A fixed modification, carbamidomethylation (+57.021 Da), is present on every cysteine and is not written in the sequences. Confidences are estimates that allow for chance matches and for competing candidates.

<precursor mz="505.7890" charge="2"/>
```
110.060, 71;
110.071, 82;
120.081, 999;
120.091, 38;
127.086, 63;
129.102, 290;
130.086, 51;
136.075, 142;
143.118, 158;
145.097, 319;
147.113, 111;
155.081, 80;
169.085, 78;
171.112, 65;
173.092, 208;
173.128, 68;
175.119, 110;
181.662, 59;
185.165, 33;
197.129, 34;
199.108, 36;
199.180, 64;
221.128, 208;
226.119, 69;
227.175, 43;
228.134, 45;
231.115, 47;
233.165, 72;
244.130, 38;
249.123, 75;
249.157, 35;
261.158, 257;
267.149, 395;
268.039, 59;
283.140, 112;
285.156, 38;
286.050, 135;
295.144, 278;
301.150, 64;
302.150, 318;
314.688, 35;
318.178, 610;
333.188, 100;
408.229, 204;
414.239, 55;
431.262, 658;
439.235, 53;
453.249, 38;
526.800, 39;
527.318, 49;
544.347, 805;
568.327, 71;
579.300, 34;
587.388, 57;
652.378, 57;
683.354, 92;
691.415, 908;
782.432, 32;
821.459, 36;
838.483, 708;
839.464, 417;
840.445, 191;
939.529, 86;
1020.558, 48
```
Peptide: ATFFLIGNK, probability 99%
Calculated mass: 1009.5597 Da
Precursor error: +3.7 ppm
Intensity explained: 76%
Cleavages seen: 8 of 8
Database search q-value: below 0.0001
From protein: Possible glycosyl hydrolase (Rv1096, O53444)
Location: 75-83
Precursor neutral mass: 1009.563 Da
Order not shown by the fragments: none
Peaks accounted for: immonium F = 120.081, y1-H2O = 129.102, y1-NH3 = 130.086, IG-CO internal = 143.118, a2 = 145.097, y1 = 147.113, b2-H2O = 155.081, IG internal = 171.112, b2 = 173.092, LI-CO internal = 199.180, TF-CO internal = 221.128, LI internal = 227.175, TF-H2O internal = 231.115, y2-NH3 = 244.130, TF internal = 249.123, y2 = 261.158, FF-CO internal = 267.149, IGN internal = 285.156, FF internal = 295.144, y3-NH3 = 301.150, b3-H2O = 302.150, y3 = 318.178, FFL internal = 408.229, y4-NH3 = 414.239, y4 = 431.262, y5-NH3 = 527.318, y5 = 544.347, y6 = 691.415, y7-NH3 = 821.459, y7 = 838.483, y8 = 939.529

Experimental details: Sample source (organism): Mycobacterium tuberculosis H37Rv. The protease here was trypsin. Instrument of acquisition: Orbitrap Eclipse.